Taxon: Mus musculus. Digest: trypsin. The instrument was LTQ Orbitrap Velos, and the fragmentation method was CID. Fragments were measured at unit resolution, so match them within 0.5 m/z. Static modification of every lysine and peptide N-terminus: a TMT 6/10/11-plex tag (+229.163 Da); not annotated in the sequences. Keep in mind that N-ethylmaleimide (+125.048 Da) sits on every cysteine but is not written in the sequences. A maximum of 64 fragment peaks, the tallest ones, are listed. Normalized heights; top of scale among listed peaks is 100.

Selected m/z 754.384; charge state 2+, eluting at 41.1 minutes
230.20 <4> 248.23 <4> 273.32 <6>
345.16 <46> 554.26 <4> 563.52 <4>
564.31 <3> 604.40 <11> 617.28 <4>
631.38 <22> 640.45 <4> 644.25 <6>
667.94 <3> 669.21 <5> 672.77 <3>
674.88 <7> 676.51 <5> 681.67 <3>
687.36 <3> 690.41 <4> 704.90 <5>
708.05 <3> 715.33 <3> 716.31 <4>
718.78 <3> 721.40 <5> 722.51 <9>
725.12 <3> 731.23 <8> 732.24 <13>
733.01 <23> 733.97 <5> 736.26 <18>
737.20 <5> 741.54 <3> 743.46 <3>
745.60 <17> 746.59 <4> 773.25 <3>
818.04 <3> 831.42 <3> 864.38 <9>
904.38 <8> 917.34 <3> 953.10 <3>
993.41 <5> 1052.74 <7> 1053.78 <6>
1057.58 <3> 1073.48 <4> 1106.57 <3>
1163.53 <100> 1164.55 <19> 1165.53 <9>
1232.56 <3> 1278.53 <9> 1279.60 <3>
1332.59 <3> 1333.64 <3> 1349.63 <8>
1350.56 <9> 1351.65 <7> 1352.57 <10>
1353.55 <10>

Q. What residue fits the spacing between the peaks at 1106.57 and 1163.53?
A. The spacing of 56.96 matches glycine (G), whose residue mass is 57.02.

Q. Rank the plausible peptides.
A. DGLEMEKC
Probability: 99%

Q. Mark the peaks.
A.
mz,ion
604.40,y2
864.38,y4
993.41,y5
1106.57,y6
1163.53,y7
345.16,b1
644.25,b4
904.38,b6
631.38,b7^2
715.33,y3-H2O
716.31,y3-NH3
745.60,parent-H2O^2
1164.55,y7 M+1

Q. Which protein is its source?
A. Translationally-controlled tumor protein (Tpt1, P63028), residues 165 to 172.

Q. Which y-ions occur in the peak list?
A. y2, y4, y5, y6 and y7.